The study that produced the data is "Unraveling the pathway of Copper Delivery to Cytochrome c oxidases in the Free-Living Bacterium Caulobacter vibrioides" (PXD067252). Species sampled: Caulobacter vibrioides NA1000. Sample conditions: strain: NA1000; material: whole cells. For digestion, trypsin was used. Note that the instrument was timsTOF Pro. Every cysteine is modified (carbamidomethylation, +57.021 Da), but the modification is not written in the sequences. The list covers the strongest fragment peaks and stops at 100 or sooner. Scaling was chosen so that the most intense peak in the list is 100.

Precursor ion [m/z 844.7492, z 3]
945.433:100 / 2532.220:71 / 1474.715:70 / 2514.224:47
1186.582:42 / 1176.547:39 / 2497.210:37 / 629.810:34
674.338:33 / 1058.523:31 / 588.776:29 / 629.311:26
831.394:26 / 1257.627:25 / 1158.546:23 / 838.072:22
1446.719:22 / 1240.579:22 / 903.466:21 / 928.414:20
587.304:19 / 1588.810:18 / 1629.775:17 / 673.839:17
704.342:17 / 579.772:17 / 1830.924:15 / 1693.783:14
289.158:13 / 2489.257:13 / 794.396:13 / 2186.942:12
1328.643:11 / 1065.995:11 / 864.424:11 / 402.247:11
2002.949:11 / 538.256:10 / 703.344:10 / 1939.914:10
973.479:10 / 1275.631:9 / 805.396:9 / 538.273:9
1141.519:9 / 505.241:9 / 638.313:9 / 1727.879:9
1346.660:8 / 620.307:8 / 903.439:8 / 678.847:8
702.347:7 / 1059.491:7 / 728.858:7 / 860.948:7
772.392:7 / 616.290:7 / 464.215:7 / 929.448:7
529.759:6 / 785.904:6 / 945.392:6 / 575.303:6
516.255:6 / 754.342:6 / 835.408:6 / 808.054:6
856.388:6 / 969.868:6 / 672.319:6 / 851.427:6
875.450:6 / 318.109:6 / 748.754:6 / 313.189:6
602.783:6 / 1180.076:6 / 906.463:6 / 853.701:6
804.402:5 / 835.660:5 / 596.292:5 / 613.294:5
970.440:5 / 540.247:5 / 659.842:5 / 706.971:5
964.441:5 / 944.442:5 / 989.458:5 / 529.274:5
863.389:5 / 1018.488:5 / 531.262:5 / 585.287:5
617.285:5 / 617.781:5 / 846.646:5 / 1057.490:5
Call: KNFDGLEVDGTVAQINQ[+0.9840]DGQLNR
Probability correct: 55%
Also possible: KNFDGLEVDGTVAQINQDGQ[+0.9840]LNR - 40%
The doubt is over which residue is modified.
From protein: TonB-dependent outer membrane receptor ChvT (chvT, A0A0H3CCA6)
Protein positions: 178-200
Ions assigned for the first candidate: 289.158 [y2]; 313.189 [int AQI]; 402.247 [y3]; 464.215 [y8-18^2]; 505.241 [b4]; 529.759 [y9^2]; 538.256 [b10^2]; 579.772 [b11-18^2]; 585.287 [y10-17^2]; 588.776 [b11^2]; 620.307 [y11-18^2]; 629.311 [y11^2]; 629.810 [b12-17^2]; 638.313 [b12^2]; 673.839 [b13^2]; 678.847 [y12^2]; 702.347 [y6]; 728.858 [b14-18^2]; 785.904 [b15-17^2]; 794.396 [b15^2]; 804.402 [b7]; 831.394 [y7]; 851.427 [b16^2]; 903.466 [b8]; 928.414 [y8-17]; 929.448 [y17^2]; 945.433 [y8]; 964.441 [b18-18^2]; 973.479 [b18^2]; 1018.488 [b9]; 1057.490 [b10-18]; 1058.523 [y9]; 1065.995 [b20^2]; 1158.546 [b11-18]; 1176.547 [b11]; 1186.582 [y10]; 1240.579 [y11-17]; 1257.627 [y11]; 1275.631 [b12]; 1328.643 [b13-18]; 1346.660 [b13]; 1446.719 [a14]; 1474.715 [b14]; 1629.775 [y15]; 2002.949 [b19]; 2532.220 [p]